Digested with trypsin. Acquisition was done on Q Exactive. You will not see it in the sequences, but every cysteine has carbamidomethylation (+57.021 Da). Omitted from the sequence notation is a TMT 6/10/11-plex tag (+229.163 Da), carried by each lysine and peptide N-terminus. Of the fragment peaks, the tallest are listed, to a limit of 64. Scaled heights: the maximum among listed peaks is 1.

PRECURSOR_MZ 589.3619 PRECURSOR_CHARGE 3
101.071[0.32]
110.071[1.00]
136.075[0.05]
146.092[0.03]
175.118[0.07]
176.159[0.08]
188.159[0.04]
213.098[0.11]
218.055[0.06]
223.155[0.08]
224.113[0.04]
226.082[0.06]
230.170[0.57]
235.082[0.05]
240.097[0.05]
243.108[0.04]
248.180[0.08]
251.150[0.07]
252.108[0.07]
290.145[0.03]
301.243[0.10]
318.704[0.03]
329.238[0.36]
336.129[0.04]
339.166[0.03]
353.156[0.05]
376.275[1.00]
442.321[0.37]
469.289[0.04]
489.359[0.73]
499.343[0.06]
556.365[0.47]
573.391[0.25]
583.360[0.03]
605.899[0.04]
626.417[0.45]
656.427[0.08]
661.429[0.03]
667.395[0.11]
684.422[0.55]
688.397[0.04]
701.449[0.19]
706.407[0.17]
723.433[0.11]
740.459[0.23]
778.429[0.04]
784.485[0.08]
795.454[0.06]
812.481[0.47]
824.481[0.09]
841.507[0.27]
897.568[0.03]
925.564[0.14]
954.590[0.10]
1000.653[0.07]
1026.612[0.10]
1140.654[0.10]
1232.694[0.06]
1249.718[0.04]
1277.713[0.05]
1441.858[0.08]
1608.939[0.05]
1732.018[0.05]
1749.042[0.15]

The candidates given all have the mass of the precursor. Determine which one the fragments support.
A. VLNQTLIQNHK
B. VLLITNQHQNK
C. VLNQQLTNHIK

C = VLNQQLTNHIK. Matches (b and y ions) = 5 for A, 3 for B and 15 for C.

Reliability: very strong
Ions assigned: y1 (376.28), immonium H (110.07), y2 (489.36), intact tag (230.17), b4 (684.42), b3 (556.37), b5 (812.48), y3 (626.42), b2 (442.32), b1 (329.24), immonium Q (101.07), y5 (841.51), y4 (740.46), b6 (925.56), y4-NH3 (723.43), b4-NH3 (667.40), b7 (1026.61), b8 (1140.65), y6 (954.59), a1 (301.24), y5-NH3 (824.48), a5 (784.49), internal HI-CO (223.16), a4 (656.43), internal HI (251.15), internal NH (252.11), b5-NH3 (795.45), internal TNH (353.16), b9 (1277.71), internal NQ (243.11), internal NH-CO (224.11), a9 (1249.72), y6-NH3²⁺ (469.29), a6 (897.57), prec-H2O³⁺ (583.36)